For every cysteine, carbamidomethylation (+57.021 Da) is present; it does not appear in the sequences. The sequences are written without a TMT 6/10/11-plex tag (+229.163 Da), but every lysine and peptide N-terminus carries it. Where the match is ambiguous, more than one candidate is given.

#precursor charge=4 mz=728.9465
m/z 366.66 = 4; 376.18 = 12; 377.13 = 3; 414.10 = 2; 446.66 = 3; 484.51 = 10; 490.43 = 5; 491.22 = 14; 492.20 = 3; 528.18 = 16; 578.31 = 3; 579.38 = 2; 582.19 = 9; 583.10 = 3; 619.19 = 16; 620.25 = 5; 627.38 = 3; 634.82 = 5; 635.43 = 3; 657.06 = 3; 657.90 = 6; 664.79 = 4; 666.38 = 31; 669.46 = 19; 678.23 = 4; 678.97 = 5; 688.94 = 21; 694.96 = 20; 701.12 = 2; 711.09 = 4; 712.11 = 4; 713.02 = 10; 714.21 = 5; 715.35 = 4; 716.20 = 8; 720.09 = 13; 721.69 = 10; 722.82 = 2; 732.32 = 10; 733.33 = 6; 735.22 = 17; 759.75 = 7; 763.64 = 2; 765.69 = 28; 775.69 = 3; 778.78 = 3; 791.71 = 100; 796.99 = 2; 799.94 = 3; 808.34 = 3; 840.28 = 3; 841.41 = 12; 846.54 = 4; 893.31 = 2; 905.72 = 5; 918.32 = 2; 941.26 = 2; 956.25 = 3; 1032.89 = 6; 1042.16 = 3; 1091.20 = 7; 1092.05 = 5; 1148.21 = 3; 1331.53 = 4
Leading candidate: KLSALALLSLLPSDNSVIQDK [firm, 99%]
Modified residues: only the fixed ones
Elemental formula: C123[13C]12H233N28[15N]3O38
Theoretical neutral mass: 2911.7566 Da
Share of listed intensity explained: 49%
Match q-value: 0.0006
Order not fixed by the main ion series: K1-L7, S9-L10, P12-D14, N15-V17
Ion assignments: 376.18 (y1 +K), 491.22 (y2 +D), 619.19 (y3 +Q), 732.32 (y4 +I), 366.66 (y4++), 1331.53 (y10), 666.38 (y10++), 578.31 (b7++), 634.82 (b8++ +L), 735.22 (b10++ +SL), 791.71 (b11++ +L), 941.26 (b14++ +PSD), 1091.20 (b17++ +NSV), 841.41 (b4-NH3), 669.46 (b9-H2O++), 377.13 (y1 isotope), 492.20 (y2 isotope), 620.25 (y3 isotope)

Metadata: The sample under study is from Mus musculus. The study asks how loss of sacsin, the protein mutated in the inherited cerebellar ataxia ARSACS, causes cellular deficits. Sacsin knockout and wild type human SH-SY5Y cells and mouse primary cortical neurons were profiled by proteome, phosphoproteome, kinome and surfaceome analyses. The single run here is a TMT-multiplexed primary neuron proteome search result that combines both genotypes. The digestion used trypsin. Dissociation method: CID. Fragment m/z values are accurate only to about 0.5.